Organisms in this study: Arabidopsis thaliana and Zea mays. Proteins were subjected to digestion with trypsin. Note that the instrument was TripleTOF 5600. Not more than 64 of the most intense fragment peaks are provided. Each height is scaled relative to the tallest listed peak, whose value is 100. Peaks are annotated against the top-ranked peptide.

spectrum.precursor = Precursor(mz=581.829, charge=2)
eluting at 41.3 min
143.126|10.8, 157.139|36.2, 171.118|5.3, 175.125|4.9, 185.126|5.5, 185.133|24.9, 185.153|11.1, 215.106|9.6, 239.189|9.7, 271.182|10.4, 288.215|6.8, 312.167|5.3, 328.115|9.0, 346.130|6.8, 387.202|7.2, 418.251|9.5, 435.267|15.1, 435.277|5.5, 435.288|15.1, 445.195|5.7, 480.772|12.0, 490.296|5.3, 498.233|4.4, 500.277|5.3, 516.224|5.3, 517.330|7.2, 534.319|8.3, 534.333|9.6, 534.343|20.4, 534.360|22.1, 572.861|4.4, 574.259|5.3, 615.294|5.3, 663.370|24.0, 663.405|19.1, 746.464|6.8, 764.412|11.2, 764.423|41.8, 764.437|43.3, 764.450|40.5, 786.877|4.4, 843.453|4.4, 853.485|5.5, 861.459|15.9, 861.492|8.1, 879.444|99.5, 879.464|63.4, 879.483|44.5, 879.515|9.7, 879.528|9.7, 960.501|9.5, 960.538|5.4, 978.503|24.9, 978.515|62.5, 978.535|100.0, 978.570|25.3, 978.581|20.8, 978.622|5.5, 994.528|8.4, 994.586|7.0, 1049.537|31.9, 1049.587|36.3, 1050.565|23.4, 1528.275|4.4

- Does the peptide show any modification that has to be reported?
  No modification to report.

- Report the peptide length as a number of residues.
  Residue count: 10.

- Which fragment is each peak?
  157.139 [a2], 175.125 [y1], 185.126 [b2], 271.182 [y2-17], 288.215 [y2], 328.115 [internal-DTE-18], 346.130 [internal-DTE], 418.251 [y3-17], 435.267 [y3], 445.195 [internal-VDTE], 480.772 [y8-18^2], 500.277 [b5], 517.330 [y4-17], 534.343 [y4], 663.370 [y5], 764.437 [y6], 861.459 [y7-18], 879.464 [y7], 960.501 [y8-18], 978.535 [y8], 1049.587 [y9]

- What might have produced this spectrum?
  IAVDTEVFLR
Confidence: 99%

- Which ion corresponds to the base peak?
  You are looking at y8 at m/z 978.535, which corresponds to the last 8 residues (VDTEVFLR), charge 1+.

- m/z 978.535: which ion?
  What appears at m/z 978.535 is y8, namely the last 8 residues (VDTEVFLR), charge 1+.

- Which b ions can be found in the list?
  b2 and b5.

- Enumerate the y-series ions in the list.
  y1, y2, y3, y4, y5, y6, y7, y8 and y9.